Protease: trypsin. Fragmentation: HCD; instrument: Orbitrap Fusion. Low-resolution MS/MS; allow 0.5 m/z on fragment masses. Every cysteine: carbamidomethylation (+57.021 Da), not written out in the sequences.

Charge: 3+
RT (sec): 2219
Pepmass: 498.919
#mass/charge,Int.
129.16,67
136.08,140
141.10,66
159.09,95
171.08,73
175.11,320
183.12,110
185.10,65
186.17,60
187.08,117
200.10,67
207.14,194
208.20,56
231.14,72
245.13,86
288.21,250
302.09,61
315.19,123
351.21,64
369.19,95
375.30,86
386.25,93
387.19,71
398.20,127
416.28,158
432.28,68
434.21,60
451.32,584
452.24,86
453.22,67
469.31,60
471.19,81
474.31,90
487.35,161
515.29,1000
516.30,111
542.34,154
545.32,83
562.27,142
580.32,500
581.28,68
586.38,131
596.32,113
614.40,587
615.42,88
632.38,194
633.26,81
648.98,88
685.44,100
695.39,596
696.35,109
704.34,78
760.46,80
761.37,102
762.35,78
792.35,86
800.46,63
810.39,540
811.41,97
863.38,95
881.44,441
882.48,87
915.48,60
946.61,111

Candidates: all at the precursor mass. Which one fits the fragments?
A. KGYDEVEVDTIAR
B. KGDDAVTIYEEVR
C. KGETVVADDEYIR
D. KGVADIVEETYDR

C
b and y ion matches: 6 for A, 8 for B, 16 for C and 4 for D.

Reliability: confident
Peak annotations: 136.08 -> imm(Y); 175.11 -> y1; 186.17 -> b2; 288.21 -> y2; 315.19 -> b3; 398.20 -> b4-H2O; 416.28 -> b4; 432.28 -> y7-H2O 2+; 434.21 -> y3-NH3; 451.32 -> y3; 452.24 -> y3 isotope; 487.35 -> a5; 515.29 -> b5; 516.30 -> b5 isotope; 580.32 -> y4; 581.28 -> y4 isotope; 614.40 -> b6; 615.42 -> b6 isotope; 685.44 -> b7; 695.39 -> y5; 696.35 -> y5 isotope; 792.35 -> y6-H2O; 800.46 -> b8; 810.39 -> y6; 811.41 -> y6 isotope; 863.38 -> y7-H2O; 881.44 -> y7; 882.48 -> y7 isotope; 915.48 -> b9